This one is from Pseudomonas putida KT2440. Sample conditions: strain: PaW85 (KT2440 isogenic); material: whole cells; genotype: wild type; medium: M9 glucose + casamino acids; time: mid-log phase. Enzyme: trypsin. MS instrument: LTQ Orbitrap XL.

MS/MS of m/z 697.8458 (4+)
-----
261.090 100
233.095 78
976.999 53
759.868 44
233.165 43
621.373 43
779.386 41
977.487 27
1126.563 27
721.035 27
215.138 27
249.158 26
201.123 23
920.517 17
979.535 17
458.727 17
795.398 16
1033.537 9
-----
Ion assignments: 201.12 internal SL | 233.10 a2+ | 261.09 b2+ | 621.37 y5+ | 920.52 y8+ | 977.00 y17++ | 1033.54 y18++ | 1126.56 y20++
Candidates, best first:
#1 MELYDAIGYHAFEQSLDALFAQKK	high
Modifications: none; Elemental formula: C128H190N30O38S; Monoisotopic mass: 2787.3578 Da; Mass error: -1.3 ppm; Backbone bonds with an ion: 6 of 23; Source protein: 2-methylisocitrate lyase (prpB, Q88KF6); Protein positions: 272-295; Observed mass: 2787.354 Da